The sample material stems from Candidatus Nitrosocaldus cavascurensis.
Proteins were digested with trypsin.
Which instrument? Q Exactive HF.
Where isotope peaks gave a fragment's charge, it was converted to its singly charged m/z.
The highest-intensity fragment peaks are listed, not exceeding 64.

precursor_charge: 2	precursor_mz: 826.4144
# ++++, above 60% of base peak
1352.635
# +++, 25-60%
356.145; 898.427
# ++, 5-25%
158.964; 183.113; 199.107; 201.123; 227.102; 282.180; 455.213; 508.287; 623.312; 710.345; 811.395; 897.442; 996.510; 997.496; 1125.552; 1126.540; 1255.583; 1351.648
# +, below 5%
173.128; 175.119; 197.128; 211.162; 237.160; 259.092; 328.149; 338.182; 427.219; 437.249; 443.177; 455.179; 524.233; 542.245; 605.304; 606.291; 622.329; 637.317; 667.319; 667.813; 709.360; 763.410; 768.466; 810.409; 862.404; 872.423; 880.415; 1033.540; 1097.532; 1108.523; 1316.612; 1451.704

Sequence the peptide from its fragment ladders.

Neutral precursor mass: 1650.814 Da, from m/z 826.4144 at charge 2+.

y series read C-terminus first; origin at water plus a proton (19.018):
y1 175.119: +156.101 = R
y2 338.182: +163.063 = Y
y3 437.249: +99.067 = V
y4 508.287: +71.038 = A
y5 623.312: +115.025 = perhaps D
y6 710.345: +87.033 = S
y7 811.395: +101.050 = T
y8 898.427: +87.032 = S
y9 997.496: +99.069 = V
y10 1126.540: +129.044 = E
y11 1255.583: +129.043 = E
y12 1352.635: +97.052 = P
y13 1451.704: +99.069 = V
Gap between the last y ion and the whole peptide (MH+): 200.12 = a gap that may be L/I + S, or T + V (this step gives no order)

Reading, N- to C-terminus: {200.12}VPEEVSTS{115.025}AVYR (unresolved stretches are given as masses).

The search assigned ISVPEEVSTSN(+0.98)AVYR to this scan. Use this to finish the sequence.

200.12 Da is IS, whose residues add up to 200.116.
115.025 Da is N(+0.98), whose residues add up to 115.027.
Calculated mass 1650.810 Da; observed 1650.814 Da.

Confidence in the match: 98%
Peak annotations: [(1352.635, "y12"), (898.427, "y8"), (356.145, "internal PEE"), (227.102, "internal PE"), (508.287, "y4"), (1126.540, "y10"), (455.213, "internal VPEE"), (997.496, "y9"), (1255.583, "y11"), (811.395, "y7"), (710.345, "y6"), (199.107, "internal PE-CO"), (282.180, "b3-H2O"), (201.123, "b2"), (623.312, "y5"), (183.113, "b2-H2O"), (175.119, "y1"), (1451.704, "y13"), (667.813, "y12-H2O²⁺"), (338.182, "y2"), (1108.523, "y10-H2O"), (542.245, "internal PEEVS"), (437.249, "y3"), (173.128, "a2"), (197.128, "internal VP"), (880.415, "y8-H2O"), (606.291, "y5-NH3"), (637.317, "b6-H2O"), (259.092, "internal EE")]